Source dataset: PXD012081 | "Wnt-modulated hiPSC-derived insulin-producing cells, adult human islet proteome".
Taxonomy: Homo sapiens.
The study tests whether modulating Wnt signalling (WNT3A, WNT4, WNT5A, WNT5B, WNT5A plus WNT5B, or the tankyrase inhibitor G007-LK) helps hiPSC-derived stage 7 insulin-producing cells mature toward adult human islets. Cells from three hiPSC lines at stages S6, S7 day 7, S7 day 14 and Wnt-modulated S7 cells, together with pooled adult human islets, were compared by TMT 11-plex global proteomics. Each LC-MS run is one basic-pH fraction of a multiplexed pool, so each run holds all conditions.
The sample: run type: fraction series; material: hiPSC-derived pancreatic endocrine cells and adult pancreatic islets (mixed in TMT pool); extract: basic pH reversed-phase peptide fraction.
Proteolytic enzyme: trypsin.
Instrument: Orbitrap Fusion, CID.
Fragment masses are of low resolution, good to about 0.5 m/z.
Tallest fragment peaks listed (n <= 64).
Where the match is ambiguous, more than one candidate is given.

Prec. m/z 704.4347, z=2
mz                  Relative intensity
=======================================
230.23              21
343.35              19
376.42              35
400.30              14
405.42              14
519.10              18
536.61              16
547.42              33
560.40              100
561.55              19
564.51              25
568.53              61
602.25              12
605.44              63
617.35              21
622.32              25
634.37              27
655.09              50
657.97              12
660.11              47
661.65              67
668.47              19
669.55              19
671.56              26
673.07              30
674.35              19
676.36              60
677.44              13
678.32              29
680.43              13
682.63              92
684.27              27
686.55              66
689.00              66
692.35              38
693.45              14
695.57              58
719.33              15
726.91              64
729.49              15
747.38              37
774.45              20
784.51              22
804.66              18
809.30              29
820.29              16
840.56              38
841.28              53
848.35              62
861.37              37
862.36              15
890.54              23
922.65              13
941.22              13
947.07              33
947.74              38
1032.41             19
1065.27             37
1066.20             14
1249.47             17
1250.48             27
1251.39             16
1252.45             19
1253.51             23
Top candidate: [TMT6plex]-LGFSLTPSK[TMT6plex]
Posterior probability: 0.99
Close rivals: nothing close
Monoisotopic mass: 1406.8539 Da; Error: +0.7 ppm; Explained intensity: 28%; Backbone bonds with an ion: 7 of 8; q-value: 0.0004; Precursor neutral mass: 1406.855 Da
Fragment matches: 376.42 [y1], 560.40 [y3], 661.65 [y4], 774.45 [y5], 861.37 [y6], 343.35 [b1], 400.30 [b2], 547.42 [b3], 634.37 [b4], 747.38 [b5], 848.35 [b6], 1032.41 [b8], 729.49 [b5-18], 695.57 [precursor-18^2], 561.55 [y3 13C], 862.36 [y6 13C]